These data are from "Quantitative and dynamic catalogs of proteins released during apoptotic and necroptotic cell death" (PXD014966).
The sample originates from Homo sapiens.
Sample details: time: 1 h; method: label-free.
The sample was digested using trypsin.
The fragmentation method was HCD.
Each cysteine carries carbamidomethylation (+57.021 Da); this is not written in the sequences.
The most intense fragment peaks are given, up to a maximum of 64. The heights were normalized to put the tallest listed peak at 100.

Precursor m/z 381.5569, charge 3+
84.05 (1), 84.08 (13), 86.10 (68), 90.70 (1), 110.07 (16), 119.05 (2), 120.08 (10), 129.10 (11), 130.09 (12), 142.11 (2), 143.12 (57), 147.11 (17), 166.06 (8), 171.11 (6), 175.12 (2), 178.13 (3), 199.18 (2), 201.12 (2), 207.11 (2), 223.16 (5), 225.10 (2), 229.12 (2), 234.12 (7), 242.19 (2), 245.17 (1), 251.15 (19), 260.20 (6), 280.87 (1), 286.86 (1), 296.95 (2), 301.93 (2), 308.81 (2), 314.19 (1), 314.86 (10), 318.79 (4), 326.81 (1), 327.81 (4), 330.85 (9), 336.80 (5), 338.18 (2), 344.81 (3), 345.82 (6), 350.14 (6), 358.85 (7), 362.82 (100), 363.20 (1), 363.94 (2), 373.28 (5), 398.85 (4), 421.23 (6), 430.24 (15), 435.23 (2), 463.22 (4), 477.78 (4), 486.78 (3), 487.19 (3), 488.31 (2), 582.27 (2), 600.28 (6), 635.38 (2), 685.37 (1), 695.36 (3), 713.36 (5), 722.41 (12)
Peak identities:
147.11,y1+ +K
260.20,y2+ +L
373.28,y3+ +L
488.31,y4+ +D
635.38,y5+ +F
722.41,y6+ +S
430.24,y7++ +H
486.78,y8++ +L
171.11,b2+ +GL
129.10,y1-H2O+
130.09,y1-NH3+
242.19,y2-H2O+
421.23,y7-H2O++
477.78,y8-H2O++
143.12,a2+
201.12,internal DL-CO
223.16,internal LH-CO
225.10,internal HS
229.12,internal DL
251.15,internal LH
338.18,internal LHS
350.14,internal SFD
463.22,internal SFDL
487.19,internal HSFD
84.08,immonium K-NH3
86.10,immonium L/I
110.07,immonium H
120.08,immonium F
Candidates:
#1 GLLHSFDLLK (confidence 0.99)
Modified residues: none
Chemical formula: C54H87N13O14
Precursor mass error: -0.6 ppm
Share of listed intensity explained: 59%
Source protein: Eukaryotic translation initiation factor 2A (EIF2A, Q9BY44)
Residues: 68-77
Organism: Homo sapiens
Stretches of unproven order: G1-L2